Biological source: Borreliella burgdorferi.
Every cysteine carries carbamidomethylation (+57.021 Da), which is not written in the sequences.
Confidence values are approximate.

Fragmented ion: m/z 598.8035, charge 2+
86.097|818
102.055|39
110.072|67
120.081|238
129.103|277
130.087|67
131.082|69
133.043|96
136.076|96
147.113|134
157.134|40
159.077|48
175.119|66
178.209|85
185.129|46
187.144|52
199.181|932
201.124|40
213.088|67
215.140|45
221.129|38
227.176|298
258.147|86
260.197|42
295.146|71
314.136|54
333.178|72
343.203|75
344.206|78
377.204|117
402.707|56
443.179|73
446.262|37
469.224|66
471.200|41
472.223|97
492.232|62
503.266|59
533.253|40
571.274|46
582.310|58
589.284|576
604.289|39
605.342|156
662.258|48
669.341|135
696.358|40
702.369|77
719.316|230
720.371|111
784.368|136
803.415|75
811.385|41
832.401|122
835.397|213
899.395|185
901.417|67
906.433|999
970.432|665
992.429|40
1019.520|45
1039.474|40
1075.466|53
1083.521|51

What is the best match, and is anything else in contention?
LIADDSLFM(+15.99)R
Estimated confidence: 0.99

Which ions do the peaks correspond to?
ion	m/z
y8-CH4SO	906.43
a2	199.18
imm(L/I)	86.10
y8	970.43
b2	227.18
imm(F)	120.08
y7-CH4SO	835.40
y7	899.40
y5-CH4SO	605.34
y6	784.37
y5	669.34
y6-CH4SO	720.37
y3	469.22
y1	175.12
y4	582.31
y9	1083.52
int IA	185.13
y9-CH4SO	1019.52
int IA-CO	157.13
y9-H2O++	533.25
int SL	201.12

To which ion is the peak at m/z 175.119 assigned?
It is y1 at m/z 175.119: the last residue (R), charge 1+.

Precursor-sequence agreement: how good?
By calculation the m/z is 598.8026, which means an error of +1.5 ppm.

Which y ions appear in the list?
y1, y3, y4, y5, y6, y7, y8 and y9.